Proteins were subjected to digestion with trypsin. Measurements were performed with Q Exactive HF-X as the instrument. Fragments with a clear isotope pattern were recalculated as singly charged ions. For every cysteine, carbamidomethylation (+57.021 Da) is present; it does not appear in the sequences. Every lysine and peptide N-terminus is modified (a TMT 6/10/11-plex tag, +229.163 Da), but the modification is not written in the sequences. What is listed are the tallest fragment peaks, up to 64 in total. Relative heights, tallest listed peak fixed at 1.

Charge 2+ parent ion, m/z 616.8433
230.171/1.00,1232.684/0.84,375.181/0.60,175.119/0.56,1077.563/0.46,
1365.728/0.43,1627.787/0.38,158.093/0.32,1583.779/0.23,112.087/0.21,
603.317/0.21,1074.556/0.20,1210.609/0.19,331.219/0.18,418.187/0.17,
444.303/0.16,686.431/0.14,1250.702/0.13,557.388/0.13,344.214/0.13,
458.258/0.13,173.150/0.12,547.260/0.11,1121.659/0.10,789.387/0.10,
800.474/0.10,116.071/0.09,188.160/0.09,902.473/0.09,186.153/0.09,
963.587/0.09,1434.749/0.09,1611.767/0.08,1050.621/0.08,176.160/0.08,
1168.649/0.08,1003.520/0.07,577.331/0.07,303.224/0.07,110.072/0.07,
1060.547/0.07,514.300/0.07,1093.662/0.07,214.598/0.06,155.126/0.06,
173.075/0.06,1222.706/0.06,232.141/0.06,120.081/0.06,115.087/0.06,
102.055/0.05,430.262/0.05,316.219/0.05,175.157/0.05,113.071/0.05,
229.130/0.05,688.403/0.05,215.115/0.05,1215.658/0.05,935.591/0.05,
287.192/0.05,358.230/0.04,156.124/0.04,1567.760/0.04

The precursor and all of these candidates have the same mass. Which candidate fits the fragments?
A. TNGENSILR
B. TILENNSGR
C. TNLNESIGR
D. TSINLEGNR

Candidate B: TILENNSGR. Matched b and y fragment ions: 3 for A, 10 for B, 4 for C and 3 for D.

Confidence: near certain
What each peak is:
ion	m/z
E immonium	102.055
R-NH3 immonium	112.087
y1-NH3	158.093
y1	175.119
y2-NH3	215.115
intact tag	230.171
y2	232.141
a1	303.224
b1	331.219
b2	444.303
y5	547.260
b3	557.388
b4	686.431
y7	789.387
b5	800.474
y8	902.473
precursor	1232.684